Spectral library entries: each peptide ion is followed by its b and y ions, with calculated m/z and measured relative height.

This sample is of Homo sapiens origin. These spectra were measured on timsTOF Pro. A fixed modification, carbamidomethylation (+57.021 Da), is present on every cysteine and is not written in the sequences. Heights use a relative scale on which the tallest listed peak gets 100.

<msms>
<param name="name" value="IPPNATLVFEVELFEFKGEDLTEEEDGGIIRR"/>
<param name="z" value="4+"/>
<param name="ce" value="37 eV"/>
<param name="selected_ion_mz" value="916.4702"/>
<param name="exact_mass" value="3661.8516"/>
<MZ>211.144 308.197 336.219 422.240 458.254 493.277 522.775 671.431 694.362 806.477 844.908 908.955 953.545 1044.543 1047.011 1082.588 1120.545 1177.087 1355.664</MZ>
<ab>74 58 71 64 74 82 74 51 89 68 78 100 17 44 70 20 53 53 65</ab>
<label>"b2+" "b3+" "y6++" "b4+" "y8++" "b5+" "y9++" "y6+" "y12++" "b8+" "y15++" "y16++" "b9+" "y9+" "y18++" "b10+" "y19++" "y20++" "y23++"</label>
</msms>

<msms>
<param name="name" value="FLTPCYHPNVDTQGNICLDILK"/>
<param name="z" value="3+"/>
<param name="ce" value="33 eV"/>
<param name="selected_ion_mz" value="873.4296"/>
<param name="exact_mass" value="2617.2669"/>
<MZ>260.197 261.160 362.207 373.281 381.215 437.757 459.260 460.210 488.308 494.778 523.289 565.758 587.318 601.392 615.292 619.291 637.842 695.356 723.330 744.890 761.423 782.354 787.359 801.911 815.870 850.438 872.891 874.507 918.967 919.413 929.433 988.550 1000.499 1045.571 1065.990 1129.041 1130.509 1173.630 1179.564 1180.046 1229.577 1236.107 1274.677 1344.604 1699.868</MZ>
<ab>17 50 68 71 65 65 28 38 41 38 64 37 41 64 32 54 50 68 57 35 45 15 78 18 73 36 64 20 37 31 41 33 14 26 48 97 100 10 55 84 39 30 36 28 24</ab>
<label>"y2+" "b2+" "b3+" "y3+" "y6++" "y7++" "b4+" "b7++" "y4+" "y8++" "y9++" "b9++" "y10++" "y5+" "b10++" "b5+" "y11++" "y12++" "b12++" "y13++" "y6+" "b6+" "b13++" "y14++" "b14++" "y15++" "b15++" "y7+" "y16++" "b7+" "b16++" "y8+" "y17++" "y9+" "b18++" "y19++" "b9+" "y10+" "y20++" "b20++" "b10+" "y21++" "y11+" "b11+" "y15+"</label>
</msms>

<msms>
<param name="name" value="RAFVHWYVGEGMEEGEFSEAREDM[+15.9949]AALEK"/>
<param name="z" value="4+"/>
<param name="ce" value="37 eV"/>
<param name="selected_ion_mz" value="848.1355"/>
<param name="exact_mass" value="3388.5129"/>
<MZ>375.214 389.239 399.214 460.277 480.746 530.280 531.314 558.791 611.341 623.312 678.349 717.343 797.421 849.886 939.417 1165.991 1215.525 1302.638 1365.631</MZ>
<ab>48 71 63 38 100 83 10 28 36 45 38 65 68 94 35 41 58 26 14</ab>
<label>"b3+" "y3+" "b6++" "y4+" "b7++" "b8++" "y5+" "b9++" "b5+" "b10++" "y6+" "b12++" "b6+" "y15++" "b16++" "y21++" "y22++" "b11+" "y12+"</label>
</msms>

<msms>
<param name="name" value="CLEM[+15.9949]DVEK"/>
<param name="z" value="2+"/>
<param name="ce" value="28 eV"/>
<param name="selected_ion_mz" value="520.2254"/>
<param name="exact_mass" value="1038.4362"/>
<MZ>375.224 403.165 490.251 637.286 665.227 766.329 879.413</MZ>
<ab>100 100 80 44 45 23 63</ab>
<label>"y3+" "b3+" "y4+" "y5+" "b5+" "y6+" "y7+"</label>
</msms>